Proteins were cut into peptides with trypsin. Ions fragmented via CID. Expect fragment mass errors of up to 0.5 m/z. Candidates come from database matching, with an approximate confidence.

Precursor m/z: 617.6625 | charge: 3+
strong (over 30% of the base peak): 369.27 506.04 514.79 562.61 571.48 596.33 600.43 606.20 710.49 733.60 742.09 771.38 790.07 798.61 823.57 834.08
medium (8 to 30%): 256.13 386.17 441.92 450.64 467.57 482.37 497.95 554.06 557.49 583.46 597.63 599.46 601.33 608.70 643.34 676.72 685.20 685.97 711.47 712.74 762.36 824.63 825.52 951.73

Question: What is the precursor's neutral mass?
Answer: In daltons, 1849.966, from (m/z − 1.00728) × 3.

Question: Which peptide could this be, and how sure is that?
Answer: SR[Label:13C(6)15N(4)]QNFQEQLNNLIAR[Label:13C(6)15N(4)] (99%)

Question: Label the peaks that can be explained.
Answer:
- 256.13: y2
- 369.27: y3
- 386.17: b6++
- 441.92: b7-H2O++
- 450.64: b7++
- 482.37: y4
- 514.79: b8++
- 571.48: b9++
- 596.33: y5
- 643.34: b5
- 685.20: b11++
- 710.49: y6
- 711.47: y6 isotope
- 742.09: b12++
- 771.38: b6
- 798.61: b13++
- 823.57: y7
- 824.63: y7 isotope
- 834.08: b14++

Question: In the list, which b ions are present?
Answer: b5, b6, b7, b8, b9, b11, b12, b13 and b14.

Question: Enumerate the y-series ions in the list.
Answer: y2, y3, y4, y5, y6 and y7.